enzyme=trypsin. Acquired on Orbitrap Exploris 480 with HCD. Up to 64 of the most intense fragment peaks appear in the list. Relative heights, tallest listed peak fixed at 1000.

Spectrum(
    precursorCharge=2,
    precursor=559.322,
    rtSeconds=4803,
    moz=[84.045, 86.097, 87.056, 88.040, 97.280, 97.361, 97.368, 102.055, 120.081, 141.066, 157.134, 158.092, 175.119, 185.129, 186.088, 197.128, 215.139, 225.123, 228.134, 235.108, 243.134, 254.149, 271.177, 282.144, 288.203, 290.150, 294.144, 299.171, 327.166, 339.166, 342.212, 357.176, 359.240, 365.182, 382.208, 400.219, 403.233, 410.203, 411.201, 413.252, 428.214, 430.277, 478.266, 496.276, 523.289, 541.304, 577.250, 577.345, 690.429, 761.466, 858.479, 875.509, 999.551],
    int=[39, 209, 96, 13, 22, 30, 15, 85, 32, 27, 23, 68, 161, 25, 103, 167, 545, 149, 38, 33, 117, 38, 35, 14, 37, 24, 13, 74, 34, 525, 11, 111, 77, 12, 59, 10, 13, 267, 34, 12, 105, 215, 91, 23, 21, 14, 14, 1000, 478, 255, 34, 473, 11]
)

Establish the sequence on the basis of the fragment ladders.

With a charge of 2+, the precursor at m/z 559.322 amounts to 1116.629 Da as a neutral molecule.

The y ladder begins at 19.018 (water plus a proton) and is read from the C-terminus:
y1 175.119: +156.101 = R
y2 288.203: +113.084 = L/I
y3 359.240: +71.037 = A
y4 430.277: +71.037 = A
y5 577.345: +147.068 = F
y6 690.429: +113.084 = L/I
y7 761.466: +71.037 = A
y8 875.509: +114.043 = N
Delta (MH+ - last y): 242.13 = a gap that fits E + L/I, or K + N (order open)

The b series is read from the N-terminus and starts from a proton (1.007):
b2 243.134: +242.127 = a gap that fits E + L/I, or K + N (order open)
b3 357.176: +114.042 = N
b4 428.214: +71.038 = A

Partial sequence: [gap 242.127]NALFAALR. L stands for leucine or isoleucine, which have the same mass.

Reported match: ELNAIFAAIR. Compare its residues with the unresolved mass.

- EL: calculated 242.127, observed 242.127
Whole peptide: calculated 1116.629 Da, measured 1116.629.

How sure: 99%
Marked peaks: {"84.045": "E-H2O immonium", "86.097": "L/I immonium", "87.056": "N immonium", "102.055": "a1+", "120.081": "F immonium", "157.134": "internal-AI-CO", "158.092": "y1-NH3+", "175.119": "y1+", "185.129": "internal-AI", "186.088": "internal-NA", "215.139": "a2+", "225.123": "b2-H2O+", "228.134": "internal-LN", "243.134": "b2+", "271.177": "y2-NH3+", "288.203": "y2+", "290.150": "internal-FAA", "299.171": "internal-LNA", "339.166": "b3-H2O+", "342.212": "y3-NH3+", "357.176": "b3+", "359.240": "y3+", "400.219": "a4+", "403.233": "internal-AIFA", "410.203": "b4-H2O+", "413.252": "y4-NH3+", "428.214": "b4+", "430.277": "y4+", "523.289": "b5-H2O+", "577.345": "y5+", "690.429": "y6+", "761.466": "y7+", "858.479": "y8-NH3+", "875.509": "y8+"}